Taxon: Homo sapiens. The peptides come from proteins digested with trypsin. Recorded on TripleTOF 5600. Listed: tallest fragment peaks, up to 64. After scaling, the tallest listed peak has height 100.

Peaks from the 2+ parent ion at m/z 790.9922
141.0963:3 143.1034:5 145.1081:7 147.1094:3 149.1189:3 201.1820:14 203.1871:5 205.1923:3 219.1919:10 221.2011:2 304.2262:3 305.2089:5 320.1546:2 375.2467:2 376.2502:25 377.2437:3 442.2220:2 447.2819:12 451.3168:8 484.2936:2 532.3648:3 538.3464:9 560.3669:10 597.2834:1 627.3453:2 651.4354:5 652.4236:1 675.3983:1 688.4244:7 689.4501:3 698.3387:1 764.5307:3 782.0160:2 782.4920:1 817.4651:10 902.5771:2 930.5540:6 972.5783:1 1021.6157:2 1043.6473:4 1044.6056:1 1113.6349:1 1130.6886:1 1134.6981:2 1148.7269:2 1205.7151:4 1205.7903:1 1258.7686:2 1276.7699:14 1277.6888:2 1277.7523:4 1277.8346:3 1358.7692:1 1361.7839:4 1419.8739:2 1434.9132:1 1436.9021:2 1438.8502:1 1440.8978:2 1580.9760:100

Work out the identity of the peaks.
y1 +K[+304.2054]: 451.3168
y2 +S: 538.3464
y3 +L: 651.4354
y4 +L: 764.5307
y6 +QE: 1021.6157
y7 +L: 1134.6981
b1 +[+304.2054]-A: 376.2502
b2 +A: 447.2819
b3 +L: 560.3669
b4 +Q: 688.4244
b5 +E: 817.4651
b6 +L: 930.5540
b7 +L: 1043.6473
b8 +S: 1130.6886
b8-NH3: 1113.6349
precursor-NH3++: 782.4920
precursor: 1580.9760
whole tag: 305.2089

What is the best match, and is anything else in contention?
[+304.2054]-AALQELLSK[+304.2054] [0.99]

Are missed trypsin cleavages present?
None present.

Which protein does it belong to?
Small ribosomal subunit protein eS25 (RPS25, P62851), residues 86 to 94.